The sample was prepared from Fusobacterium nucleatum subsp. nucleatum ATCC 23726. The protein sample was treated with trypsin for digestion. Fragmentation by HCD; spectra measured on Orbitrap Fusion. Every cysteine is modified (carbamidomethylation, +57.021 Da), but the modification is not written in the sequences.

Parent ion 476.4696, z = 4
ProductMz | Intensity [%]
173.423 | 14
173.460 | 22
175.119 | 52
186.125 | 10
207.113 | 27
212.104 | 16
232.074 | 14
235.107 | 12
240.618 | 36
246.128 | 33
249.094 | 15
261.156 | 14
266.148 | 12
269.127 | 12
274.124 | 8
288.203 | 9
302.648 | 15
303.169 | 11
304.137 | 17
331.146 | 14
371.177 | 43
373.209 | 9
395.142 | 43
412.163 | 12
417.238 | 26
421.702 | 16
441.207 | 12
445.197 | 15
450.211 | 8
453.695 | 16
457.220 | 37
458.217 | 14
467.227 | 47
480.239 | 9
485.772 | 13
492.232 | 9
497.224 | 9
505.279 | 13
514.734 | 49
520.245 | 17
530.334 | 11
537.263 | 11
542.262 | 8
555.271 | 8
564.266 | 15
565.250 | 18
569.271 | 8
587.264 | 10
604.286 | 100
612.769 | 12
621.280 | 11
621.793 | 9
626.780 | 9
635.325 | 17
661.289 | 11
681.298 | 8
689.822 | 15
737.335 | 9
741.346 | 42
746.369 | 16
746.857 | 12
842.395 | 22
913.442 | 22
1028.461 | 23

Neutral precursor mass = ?
1901.849 Da [(m/z − 1.00728) × 4].

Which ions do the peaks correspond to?
ion	m/z
y1	175.119
y3	467.227
y4	604.286
y4²⁺	302.648
y5	741.346
y5²⁺	371.177
y6	842.395
y6²⁺	421.702
y7	913.442
y7²⁺	457.220
y8	1028.461
y8²⁺	514.734
y9²⁺	564.266
b2	235.107
b3	395.142
b5	565.250
y4-NH3	587.264
y10-NH3²⁺	612.769
y12-NH3²⁺	689.822
a2	207.113
int. PN	212.104
int. AC	232.074
int. CI-CO	246.128
int. GPN	269.127
int. CI	274.124
int. CIG	331.146

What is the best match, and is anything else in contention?
1. YACIGPNVDATHHYER, high

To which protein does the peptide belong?
M42 glutamyl aminopeptidase (yhfE, D5RA41), residues 312 to 327.

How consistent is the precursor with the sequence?
The calculated m/z is 476.4692, so the error is +0.7 ppm.

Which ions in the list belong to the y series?
y1, y3, y4, y5, y6, y7, y8 and y9.